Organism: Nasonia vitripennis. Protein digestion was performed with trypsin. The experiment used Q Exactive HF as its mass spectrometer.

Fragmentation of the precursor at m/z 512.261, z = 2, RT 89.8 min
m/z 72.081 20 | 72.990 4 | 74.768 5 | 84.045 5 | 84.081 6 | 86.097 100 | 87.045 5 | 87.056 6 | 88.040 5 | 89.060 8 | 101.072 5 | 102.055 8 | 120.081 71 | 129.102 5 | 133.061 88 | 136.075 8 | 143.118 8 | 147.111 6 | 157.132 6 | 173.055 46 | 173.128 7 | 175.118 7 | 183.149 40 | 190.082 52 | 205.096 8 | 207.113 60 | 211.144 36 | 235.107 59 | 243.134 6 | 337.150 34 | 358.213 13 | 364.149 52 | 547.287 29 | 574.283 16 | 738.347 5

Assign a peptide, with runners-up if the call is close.
SFELPIFGN
Estimated confidence: firm, 99%

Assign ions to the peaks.
- 86.097: immonium L/I
- 133.061: y1
- 120.081: immonium F
- 207.113: a2
- 235.107: b2
- 190.082: y2
- 364.149: b3
- 173.055: y2-17
- 183.149: internal-LP-28
- 211.144: internal-LP
- 337.150: y3
- 547.287: y5
- 574.283: b5
- 358.213: internal-PIF
- 205.096: internal-FG
- 102.055: immonium E
- 87.056: immonium N
- 243.134: internal-EL
- 84.045: immonium E-18

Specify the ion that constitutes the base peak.
The peak at m/z 86.097 is assigned to immonium L/I, which represents the immonium ion of leucine or isoleucine.

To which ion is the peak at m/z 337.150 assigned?
Peak m/z 337.150 -> y3: the last 3 residues (FGN), charge 1+.

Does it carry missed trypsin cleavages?
None were missed.

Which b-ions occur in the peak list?
b2, b3 and b5.